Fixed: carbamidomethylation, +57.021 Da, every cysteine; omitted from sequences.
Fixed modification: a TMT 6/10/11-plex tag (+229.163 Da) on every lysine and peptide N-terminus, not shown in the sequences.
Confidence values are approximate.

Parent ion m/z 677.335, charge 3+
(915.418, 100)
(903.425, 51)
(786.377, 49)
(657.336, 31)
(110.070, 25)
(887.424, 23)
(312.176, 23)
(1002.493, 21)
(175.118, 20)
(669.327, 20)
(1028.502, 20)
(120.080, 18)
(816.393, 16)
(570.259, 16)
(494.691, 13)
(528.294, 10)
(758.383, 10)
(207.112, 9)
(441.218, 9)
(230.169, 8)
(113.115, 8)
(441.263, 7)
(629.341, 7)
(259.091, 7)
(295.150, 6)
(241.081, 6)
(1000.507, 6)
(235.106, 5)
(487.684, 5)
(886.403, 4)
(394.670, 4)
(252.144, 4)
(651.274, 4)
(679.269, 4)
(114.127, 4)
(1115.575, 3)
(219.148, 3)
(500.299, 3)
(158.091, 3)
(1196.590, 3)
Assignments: 110.070 -> immonium H, 120.080 -> immonium F, 158.091 -> y1-NH3, 175.118 -> y1, 207.112 -> int SF-CO, 230.169 -> intact tag, 235.106 -> int SF, 241.081 -> int EE-H2O, 259.091 -> int EE, 295.150 -> y2-NH3, 312.176 -> y2, 441.218 -> y3, 441.263 -> b2, 500.299 -> a3, 528.294 -> b3, 570.259 -> y4, 629.341 -> a4, 657.336 -> b4, 669.327 -> y5, 758.383 -> a5, 786.377 -> b5, 816.393 -> y6, 886.403 -> y7-NH3, 887.424 -> a6, 903.425 -> y7, 915.418 -> b6, 1000.507 -> a7, 1002.493 -> y8, 1028.502 -> b7, 1115.575 -> y9, 1196.590 -> b9-H2O
Possible identities:
* PNSEEEIVSFVEEHR, 0.99
Modifications: only the fixed ones; Chemical formula: C85[13C]4H137N22[15N]O31; Matched intensity: 92%; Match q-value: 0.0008; Observed mass: 2028.983 Da; Stretches of unproven order: P1-N2

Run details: They suggest casein labelled with tandem mass tags (TMT) and measured in four runs, possibly as a method or standard test. The peptides result from digestion with trypsin. Fragmented using HCD.